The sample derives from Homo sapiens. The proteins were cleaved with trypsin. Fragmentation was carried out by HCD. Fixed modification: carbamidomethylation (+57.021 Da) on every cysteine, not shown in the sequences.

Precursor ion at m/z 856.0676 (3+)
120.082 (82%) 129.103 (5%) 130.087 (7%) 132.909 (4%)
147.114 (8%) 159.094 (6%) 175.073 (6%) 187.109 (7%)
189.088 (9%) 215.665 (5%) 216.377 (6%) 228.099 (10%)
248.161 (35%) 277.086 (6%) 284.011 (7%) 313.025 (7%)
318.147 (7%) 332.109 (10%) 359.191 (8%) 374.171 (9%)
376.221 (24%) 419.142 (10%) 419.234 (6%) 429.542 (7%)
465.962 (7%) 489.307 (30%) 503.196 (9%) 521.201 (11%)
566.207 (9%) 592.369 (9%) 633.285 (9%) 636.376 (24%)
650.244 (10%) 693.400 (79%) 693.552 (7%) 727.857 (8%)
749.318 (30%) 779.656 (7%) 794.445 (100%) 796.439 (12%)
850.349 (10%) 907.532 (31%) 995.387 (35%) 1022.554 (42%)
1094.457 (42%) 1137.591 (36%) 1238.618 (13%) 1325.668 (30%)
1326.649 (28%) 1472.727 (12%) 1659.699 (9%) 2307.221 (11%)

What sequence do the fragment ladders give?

The precursor sits at m/z 856.0676 with charge 3+, so the neutral mass is 2565.181 Da.

y series, read from the C-terminus, beginning at water plus a proton (19.018):
y1 147.114: +128.096 = K
y2 248.161: +101.047 = T
y3 376.221: +128.060 = Q
y4 489.307: +113.086 = L/I
y5 636.376: +147.069 = F
y6 693.400: +57.024 = G
y7 794.445: +101.045 = T
y8 907.532: +113.087 = L/I
y9 1022.554: +115.022 = D
y10 1137.591: +115.037 = D
y12 1325.668: +188.077 = possibly G + M, or S + T
y13 1472.727: +147.059 = F
Beyond the last y ion, up to the whole peptide (MH+): 1093.46 = a gap of unknown composition

The b ions, taken from the N-terminus, build up from a proton (1.007):
b2 175.073: +174.066 = tentatively S + S
b? 374.171: +199.098 = possibly A + Q
b? 521.201: +147.030 = M(+15.99)
b? 650.244: +129.043 = E
b? 749.318: +99.074 = V
b? 995.387: +246.069 = possibly D + M
b? 1094.457: +99.070 = V

Combined: [gap 174.066][gap 199.098]M(ox)EV[gap 246.069]VF[gap 188.077]DDLTGFLQTK. These steps give only the mass of each gap. Any L could be I.

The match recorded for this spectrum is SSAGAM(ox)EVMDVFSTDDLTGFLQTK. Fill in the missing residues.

- SS: calculated 174.064, observed 174.066
- AGA: calculated 199.096, observed 199.098
- MD: calculated 246.067, observed 246.069
- ST: calculated 188.080, observed 188.077
The whole peptide comes to 2565.161 Da, against 2565.181 measured.

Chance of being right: 99%
Peak annotations: 147.114: y1, 248.161: y2, 376.221: y3, 489.307: y4, 636.376: y5, 693.400: y6, 794.445: y7, 907.532: y8, 1022.554: y9, 1137.591: y10, 1325.668: y12, 1472.727: y13, 175.073: b2, 374.171: b5, 521.201: b6, 650.244: b7, 749.318: b8, 995.387: b10, 1094.457: b11, 129.103: y1-H2O, 130.087: y1-NH3, 359.191: y3-NH3, 228.099: b3-H2O, 503.196: b6-H2O, 189.088: internal-ST, 277.086: internal-M(ox)E, 332.109: internal-TDD, 419.142: internal-STDD, 419.234: internal-LTGF, 120.082: Imm-F